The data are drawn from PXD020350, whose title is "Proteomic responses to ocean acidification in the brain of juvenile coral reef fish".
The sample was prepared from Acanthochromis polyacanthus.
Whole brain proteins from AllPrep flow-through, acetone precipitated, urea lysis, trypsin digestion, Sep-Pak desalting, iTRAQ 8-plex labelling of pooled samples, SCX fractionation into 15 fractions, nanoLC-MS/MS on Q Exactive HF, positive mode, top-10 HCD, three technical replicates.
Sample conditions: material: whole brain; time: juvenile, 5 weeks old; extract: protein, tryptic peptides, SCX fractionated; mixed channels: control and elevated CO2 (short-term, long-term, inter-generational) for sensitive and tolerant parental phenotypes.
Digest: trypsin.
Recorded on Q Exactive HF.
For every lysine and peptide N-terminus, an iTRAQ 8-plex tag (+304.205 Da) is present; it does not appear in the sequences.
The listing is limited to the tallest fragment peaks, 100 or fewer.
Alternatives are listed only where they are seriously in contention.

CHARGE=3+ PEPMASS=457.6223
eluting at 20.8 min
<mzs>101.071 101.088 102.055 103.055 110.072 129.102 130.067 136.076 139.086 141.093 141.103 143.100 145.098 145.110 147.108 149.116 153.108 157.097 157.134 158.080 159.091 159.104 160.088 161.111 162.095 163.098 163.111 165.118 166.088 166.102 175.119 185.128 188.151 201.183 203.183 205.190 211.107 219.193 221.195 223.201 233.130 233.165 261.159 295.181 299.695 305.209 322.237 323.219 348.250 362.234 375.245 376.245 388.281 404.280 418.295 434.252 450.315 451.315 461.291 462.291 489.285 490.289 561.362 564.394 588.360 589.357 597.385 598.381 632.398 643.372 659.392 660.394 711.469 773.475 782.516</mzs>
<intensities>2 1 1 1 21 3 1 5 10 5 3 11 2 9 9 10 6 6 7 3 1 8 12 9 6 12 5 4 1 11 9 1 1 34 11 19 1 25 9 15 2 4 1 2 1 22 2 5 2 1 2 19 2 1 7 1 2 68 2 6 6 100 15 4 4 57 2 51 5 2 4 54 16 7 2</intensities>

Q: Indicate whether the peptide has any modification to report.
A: No, none.

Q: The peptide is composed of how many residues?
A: Peptide length = 7 residues.

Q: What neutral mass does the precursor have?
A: In daltons, 1369.845, from (m/z − 1.00728) × 3.

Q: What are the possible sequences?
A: ANVAIFK (prob. 0.99)

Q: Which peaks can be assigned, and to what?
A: 157.134 = int(AI-CO) | 185.128 = int(AI) | 233.165 = int(IF-CO) | 261.159 = int(IF) | 299.695 = y2++ | 305.209 = intact tag | 348.250 = a1+ | 376.245 = b1+ | 451.315 = y1+ | 462.291 = a2+ | 490.289 = b2+ | 561.362 = a3+ | 589.357 = b3+ | 598.381 = y2+ | 632.398 = a4+ | 643.372 = b4-NH3+ | 660.394 = b4+ | 711.469 = y3+ | 773.475 = b5+

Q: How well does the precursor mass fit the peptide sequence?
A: Against the calculated m/z of 457.6254, the error is -6.7 ppm.

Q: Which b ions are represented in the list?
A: b1, b2, b3, b4 and b5.

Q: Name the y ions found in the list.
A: y1, y2 and y3.